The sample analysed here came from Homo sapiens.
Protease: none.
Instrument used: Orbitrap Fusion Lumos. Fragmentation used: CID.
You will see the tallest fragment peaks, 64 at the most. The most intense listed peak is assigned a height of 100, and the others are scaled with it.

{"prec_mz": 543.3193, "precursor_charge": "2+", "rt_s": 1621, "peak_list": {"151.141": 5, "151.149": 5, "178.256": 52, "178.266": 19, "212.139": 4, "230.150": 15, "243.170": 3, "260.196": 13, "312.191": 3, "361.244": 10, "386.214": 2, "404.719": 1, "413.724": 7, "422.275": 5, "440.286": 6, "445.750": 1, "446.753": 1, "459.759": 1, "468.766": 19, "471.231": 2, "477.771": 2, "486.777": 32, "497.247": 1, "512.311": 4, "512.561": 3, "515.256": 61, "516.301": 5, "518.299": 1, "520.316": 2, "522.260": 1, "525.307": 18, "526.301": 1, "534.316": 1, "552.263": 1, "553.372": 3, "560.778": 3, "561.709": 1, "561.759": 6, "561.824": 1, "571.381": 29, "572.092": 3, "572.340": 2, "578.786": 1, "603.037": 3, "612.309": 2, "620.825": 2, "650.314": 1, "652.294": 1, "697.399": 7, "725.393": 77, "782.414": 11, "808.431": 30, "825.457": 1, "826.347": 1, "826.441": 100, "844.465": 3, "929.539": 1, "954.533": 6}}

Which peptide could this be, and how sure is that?
RQTEPLTKL - 99%

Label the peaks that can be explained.
212.139: int. TK-H2O
230.150: int. TK
243.170: y2-NH3
260.196: y2
312.191: int. PLT
361.244: y3
386.214: b3
404.719: b7-H2O(2+)
413.724: b7(2+)
440.286: int. PLTK
468.766: b8-H2O(2+)
477.771: b8(2+)
497.247: b4-H2O
515.256: b4
534.316: parent-H2O(2+)
553.372: y5-H2O
571.381: y5
612.309: b5
697.399: a6
725.393: b6
808.431: b7-H2O
826.441: b7
954.533: b8

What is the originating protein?
Laminin subunit gamma-3 (LAMC3, Q9Y6N6), residues 1302 to 1310.

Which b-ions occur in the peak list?
b3, b4, b5, b6, b7 and b8.